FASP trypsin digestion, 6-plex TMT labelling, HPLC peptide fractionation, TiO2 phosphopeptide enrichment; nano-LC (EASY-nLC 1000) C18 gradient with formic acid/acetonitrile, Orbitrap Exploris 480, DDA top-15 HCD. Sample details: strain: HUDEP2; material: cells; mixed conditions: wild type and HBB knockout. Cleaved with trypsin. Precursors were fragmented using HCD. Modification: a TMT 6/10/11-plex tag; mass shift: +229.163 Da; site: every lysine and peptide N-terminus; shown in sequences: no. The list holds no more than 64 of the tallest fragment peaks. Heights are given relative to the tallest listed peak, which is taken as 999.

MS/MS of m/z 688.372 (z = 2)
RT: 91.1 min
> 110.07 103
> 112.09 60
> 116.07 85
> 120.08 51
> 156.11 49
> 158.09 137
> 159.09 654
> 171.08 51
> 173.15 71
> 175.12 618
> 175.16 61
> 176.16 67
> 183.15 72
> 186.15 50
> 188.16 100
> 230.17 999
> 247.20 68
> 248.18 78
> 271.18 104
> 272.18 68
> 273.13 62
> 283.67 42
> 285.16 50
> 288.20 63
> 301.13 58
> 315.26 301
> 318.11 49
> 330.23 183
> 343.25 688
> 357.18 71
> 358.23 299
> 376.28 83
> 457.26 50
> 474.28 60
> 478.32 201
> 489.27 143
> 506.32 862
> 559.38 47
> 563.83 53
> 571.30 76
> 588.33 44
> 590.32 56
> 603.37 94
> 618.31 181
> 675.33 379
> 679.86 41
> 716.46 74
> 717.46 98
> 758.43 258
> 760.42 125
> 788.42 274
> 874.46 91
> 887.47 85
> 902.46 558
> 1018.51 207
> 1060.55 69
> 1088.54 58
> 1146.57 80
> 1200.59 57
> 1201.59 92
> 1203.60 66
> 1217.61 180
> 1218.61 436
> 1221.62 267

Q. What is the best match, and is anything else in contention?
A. QMEGLNWLR (0.99)

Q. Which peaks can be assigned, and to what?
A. {"cleaved tag": 230.17, "immonium W": 159.09, "y(1)": 175.12, "b(6)": 902.46, "b(4)": 675.33, "b(1)": 358.23, "b(5)": 788.42, "y(6)": 758.43, "y(8)": 1018.51, "a(1)": 330.23, "b(3)": 618.31, "b(2)": 489.27, "y(1)-NH3": 158.09, "a(5)": 760.42, "y(2)-NH3": 271.18, "a(6)": 874.46, "y(7)": 887.47, "y(4)-NH3": 571.30, "a(7)": 1060.55, "y(2)": 288.20, "internal-NW-CO": 273.13, "immonium R-NH3": 112.09, "y(3)": 474.28, "b(7)": 1088.54, "internal-NW": 301.13, "a(3)": 590.32, "y(3)-NH3": 457.26, "internal-GLN": 285.16, "internal-MEG": 318.11, "y(4)": 588.33, "parent-NH3++": 679.86}

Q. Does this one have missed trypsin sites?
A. No missed cleavages.

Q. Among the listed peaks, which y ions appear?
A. y1, y2, y3, y4, y6, y7 and y8.